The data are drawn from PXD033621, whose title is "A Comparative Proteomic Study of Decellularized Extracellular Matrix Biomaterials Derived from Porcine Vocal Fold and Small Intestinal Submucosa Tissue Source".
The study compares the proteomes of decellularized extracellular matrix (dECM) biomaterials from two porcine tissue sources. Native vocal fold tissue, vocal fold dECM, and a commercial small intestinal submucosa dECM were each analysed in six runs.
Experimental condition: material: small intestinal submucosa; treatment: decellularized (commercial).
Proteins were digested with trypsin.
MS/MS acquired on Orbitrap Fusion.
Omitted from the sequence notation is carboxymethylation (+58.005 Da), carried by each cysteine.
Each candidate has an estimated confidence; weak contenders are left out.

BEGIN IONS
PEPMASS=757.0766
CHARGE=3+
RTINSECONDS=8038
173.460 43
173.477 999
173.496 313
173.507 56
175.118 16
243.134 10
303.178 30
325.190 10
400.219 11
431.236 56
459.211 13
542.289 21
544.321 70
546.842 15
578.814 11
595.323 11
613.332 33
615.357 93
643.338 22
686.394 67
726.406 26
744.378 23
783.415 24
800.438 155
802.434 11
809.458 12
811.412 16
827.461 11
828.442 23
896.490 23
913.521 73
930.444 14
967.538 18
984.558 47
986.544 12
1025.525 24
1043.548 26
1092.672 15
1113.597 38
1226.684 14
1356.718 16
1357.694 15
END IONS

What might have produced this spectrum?
LSAQAAALTSELEALNAALQQR
Reliability: 99%
Alternative assignments: none found

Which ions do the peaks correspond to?
175.118  y1
303.178  y2
400.219  b4
431.236  y3
459.211  int. SELE
542.289  b6
544.321  y4
595.323  b7-H2O
613.332  b7
615.357  y5
686.394  y6
783.415  y7-NH3
800.438  y7
809.458  b9-H2O
827.461  b9
896.490  b10-H2O
913.521  y8
967.538  y9-NH3
984.558  y9
1025.525  b11-H2O
1113.597  y10
1226.684  y11

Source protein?
Nuclear mitotic apparatus protein 1 N-terminal hook domain-containing protein (A0A8D1FLA6), residues 495 to 516; it is shared, with other genes numbering 32.

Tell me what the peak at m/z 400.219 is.
The peak at m/z 400.219 belongs to b4, i.e. the first 4 residues (LSAQ), charge 1+.

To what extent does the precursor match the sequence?
The computed m/z is 757.0764; the error is therefore +0.3 ppm.

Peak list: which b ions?
b4, b6, b7 and b9.